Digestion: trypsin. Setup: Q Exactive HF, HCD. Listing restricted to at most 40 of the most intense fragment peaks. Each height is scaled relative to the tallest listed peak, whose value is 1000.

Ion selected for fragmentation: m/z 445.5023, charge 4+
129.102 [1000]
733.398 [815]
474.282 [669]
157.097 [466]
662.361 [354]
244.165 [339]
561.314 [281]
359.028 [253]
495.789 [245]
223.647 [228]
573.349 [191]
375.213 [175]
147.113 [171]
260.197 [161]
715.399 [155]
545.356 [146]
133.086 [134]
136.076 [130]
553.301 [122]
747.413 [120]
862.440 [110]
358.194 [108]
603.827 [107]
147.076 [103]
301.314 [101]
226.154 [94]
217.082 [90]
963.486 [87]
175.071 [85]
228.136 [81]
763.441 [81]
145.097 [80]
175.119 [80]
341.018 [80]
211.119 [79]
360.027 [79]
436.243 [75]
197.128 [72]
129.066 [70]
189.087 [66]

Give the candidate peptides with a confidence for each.
ARFVVTDGGITRVYPK
Confidence: 99%

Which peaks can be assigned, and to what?
129.102 → y1-H2O
136.076 → immonium Y
147.113 → y1
211.119 → b2-NH3
226.154 → y2-H2O
244.165 → y2
375.213 → b3
474.282 → b4
495.789 → y9++
545.356 → a5
553.301 → y10++
573.349 → b5
603.827 → y11++
763.441 → y6

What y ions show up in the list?
y1, y2, y6, y9, y10 and y11.